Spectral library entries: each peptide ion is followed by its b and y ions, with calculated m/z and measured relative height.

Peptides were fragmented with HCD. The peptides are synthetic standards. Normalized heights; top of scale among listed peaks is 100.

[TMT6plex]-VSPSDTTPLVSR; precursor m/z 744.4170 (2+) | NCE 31
175.119	23	y1
262.151	7	y2
329.239	73	b1
361.219	2	y3
416.271	69	b2
571.356	14	y5
580.301	2	y11++
672.404	4	y6
715.382	78	b5
773.452	93	y7
816.430	7	b6
917.478	39	b7
1072.563	70	y10
1127.615	11	b9
1159.595	100	y11
1226.683	9	b10
1313.715	12	b11

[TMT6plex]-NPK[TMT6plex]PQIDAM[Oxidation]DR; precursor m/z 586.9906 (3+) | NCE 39
175.119	100	y1
290.146	12	y2
344.213	84	b1
399.766	80	b3++
441.266	4	b2
508.218	21	y4
512.321	27	b5++
568.863	13	b6++
623.245	4	y5
626.377	81	b7++
661.895	13	b8++
708.379	10	y10++
735.413	4	b9++
792.926	7	b10++
798.524	3	b3
961.441	7	y8

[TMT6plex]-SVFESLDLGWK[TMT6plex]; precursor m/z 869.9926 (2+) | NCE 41
317.202	100	b1
376.276	75	y1
416.271	76	b2
562.355	36	y2
563.339	47	b3
619.377	60	y3
692.382	62	b4
732.461	61	y4
779.414	43	b5
847.488	23	y5
892.498	13	b6
960.572	8	y6
1007.525	87	b7
1047.604	14	y7
1120.609	12	b8
1176.646	6	y8
1177.630	16	b9
1323.715	6	y9
1363.710	2	b10
1422.783	2	y10

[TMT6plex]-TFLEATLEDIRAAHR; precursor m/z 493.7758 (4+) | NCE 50
175.119	53	y1
305.680	2	y5++
312.178	4	y2
323.174	1	y8+++
331.218	91	b1
362.222	35	y6++
383.215	7	y3
419.736	3	y7++
454.252	20	y4
478.286	100	b2
484.257	3	y8++
540.799	3	y9++
591.370	33	b3
626.841	1	y11++
720.413	22	b4
791.450	3	b5
821.439	6	y14++

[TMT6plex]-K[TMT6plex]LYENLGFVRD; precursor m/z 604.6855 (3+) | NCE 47
134.045	4	y1
290.146	17	y2
294.218	82	b1++
350.760	62	b2++
389.214	8	y3
432.291	45	b3++
496.813	67	b4++
536.283	5	y4
553.834	100	b5++
587.428	17	b1
593.304	24	y5
610.376	14	b6++
638.887	29	b7++
700.512	7	b2
706.388	10	y6
820.431	15	y7
863.576	3	b3
992.618	3	b4
1106.661	5	b5
1112.537	6	y9
1225.621	7	y10

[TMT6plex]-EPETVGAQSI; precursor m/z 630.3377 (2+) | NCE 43
132.102	23	y1
219.134	21	y2
347.193	1	y3
359.213	100	b1
456.266	8	b2
585.308	50	b3
686.356	94	b4
785.424	20	b5
842.446	51	b6
913.483	11	b7
1041.541	1	b8

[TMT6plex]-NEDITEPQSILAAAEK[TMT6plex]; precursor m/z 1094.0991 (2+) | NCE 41
344.213	15	b1
376.276	28	y1
473.256	14	b2
505.318	14	y2
576.355	20	y3
588.283	100	b3
647.393	20	y4
701.367	24	b4
718.430	17	y5
802.414	21	b5
831.514	14	y6
931.457	43	b6
944.598	4	y7
1031.630	5	y8
1156.568	4	b8
1243.600	4	b9
1256.741	14	y10
1356.684	2	b10
1469.769	2	b11
1486.831	2	y12

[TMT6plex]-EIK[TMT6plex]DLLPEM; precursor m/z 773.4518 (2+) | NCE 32
279.101	2	y2
359.213	2	b1
376.154	28	y3
472.297	6	b2
472.794	46	b4++
489.238	3	y4
529.337	37	b5++
585.879	100	b6++
634.405	6	b7++
698.926	26	b8++
829.555	2	b3
944.582	11	b4
1057.666	16	b5
1074.607	1	y7
1170.750	40	b6
1187.691	3	y8